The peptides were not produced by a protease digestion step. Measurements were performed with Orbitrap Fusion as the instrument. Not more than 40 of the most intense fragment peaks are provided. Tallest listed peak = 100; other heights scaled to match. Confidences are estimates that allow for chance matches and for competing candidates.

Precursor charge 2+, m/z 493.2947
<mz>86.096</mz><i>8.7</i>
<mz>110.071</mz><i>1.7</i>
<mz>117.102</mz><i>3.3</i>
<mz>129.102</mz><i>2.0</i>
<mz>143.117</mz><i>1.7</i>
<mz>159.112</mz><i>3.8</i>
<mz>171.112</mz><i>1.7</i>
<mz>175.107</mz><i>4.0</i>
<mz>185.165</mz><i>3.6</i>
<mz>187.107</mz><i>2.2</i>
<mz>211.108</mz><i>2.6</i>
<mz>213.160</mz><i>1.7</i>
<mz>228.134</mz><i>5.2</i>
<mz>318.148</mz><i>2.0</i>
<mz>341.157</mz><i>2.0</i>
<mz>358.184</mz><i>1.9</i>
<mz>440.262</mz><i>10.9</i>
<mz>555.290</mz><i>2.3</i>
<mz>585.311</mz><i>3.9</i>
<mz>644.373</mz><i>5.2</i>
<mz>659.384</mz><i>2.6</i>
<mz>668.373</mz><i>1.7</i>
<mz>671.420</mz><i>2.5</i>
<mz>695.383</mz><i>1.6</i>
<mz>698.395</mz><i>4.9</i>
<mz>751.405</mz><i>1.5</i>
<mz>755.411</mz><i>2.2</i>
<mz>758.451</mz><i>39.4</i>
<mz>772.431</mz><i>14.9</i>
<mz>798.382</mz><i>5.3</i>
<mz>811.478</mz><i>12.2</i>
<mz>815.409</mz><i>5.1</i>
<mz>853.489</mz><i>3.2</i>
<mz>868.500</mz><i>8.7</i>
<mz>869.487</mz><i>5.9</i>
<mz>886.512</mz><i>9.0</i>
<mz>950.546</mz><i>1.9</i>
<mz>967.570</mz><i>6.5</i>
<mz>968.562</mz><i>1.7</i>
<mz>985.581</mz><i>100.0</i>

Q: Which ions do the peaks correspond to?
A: [(175.11, "y2 +GV"), (671.42, "y6"), (758.45, "y7 +S"), (886.51, "y8 +Q"), (228.13, "b2 +VQ"), (585.31, "b5 +SNR"), (698.40, "b6 +I"), (811.48, "b7 +L"), (868.50, "b8 +G"), (869.49, "y8-NH3"), (211.11, "b2-NH3"), (985.58, "precursor"), (358.18, "SNR internal"), (86.10, "imm(L/I)")]

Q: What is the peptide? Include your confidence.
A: VQSNRILGV [confident, 99%]

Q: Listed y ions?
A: y2, y6, y7 and y8.

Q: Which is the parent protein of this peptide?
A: Heat shock factor protein 1 (HSF1, Q00613), residues 197 to 205.